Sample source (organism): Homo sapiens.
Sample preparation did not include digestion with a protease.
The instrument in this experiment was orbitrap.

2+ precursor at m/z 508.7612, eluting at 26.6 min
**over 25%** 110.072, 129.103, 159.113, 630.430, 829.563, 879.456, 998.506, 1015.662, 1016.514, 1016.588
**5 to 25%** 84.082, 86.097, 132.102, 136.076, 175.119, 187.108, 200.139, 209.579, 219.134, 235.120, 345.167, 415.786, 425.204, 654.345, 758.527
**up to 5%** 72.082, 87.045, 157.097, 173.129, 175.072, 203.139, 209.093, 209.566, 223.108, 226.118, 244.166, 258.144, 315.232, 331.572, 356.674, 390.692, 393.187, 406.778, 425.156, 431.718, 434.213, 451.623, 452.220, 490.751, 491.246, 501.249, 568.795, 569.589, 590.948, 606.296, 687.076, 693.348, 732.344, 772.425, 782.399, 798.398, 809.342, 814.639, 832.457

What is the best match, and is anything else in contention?
HPQGKYSSL
Confidence in the match: firm, 99%

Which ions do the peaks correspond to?
immonium K-NH3 84.08
immonium L/I 86.10
immonium H 110.07
y1 132.10
immonium Y 136.08
y2 219.13
b2 235.12
b3-H2O 345.17
b7-H2O(2+) 390.69
y8-NH3(2+) 431.72
b8-H2O(2+) 434.21
y6 654.35
b6-H2O 693.35
y7 782.40
b7 798.40
y8 879.46
precursor 1016.51
Probable second peptide in the scan: SVAKTILKR (2+), giving y1 175.12, b2 187.11, b3 258.14, y5 630.43, y6 758.53, y7 829.56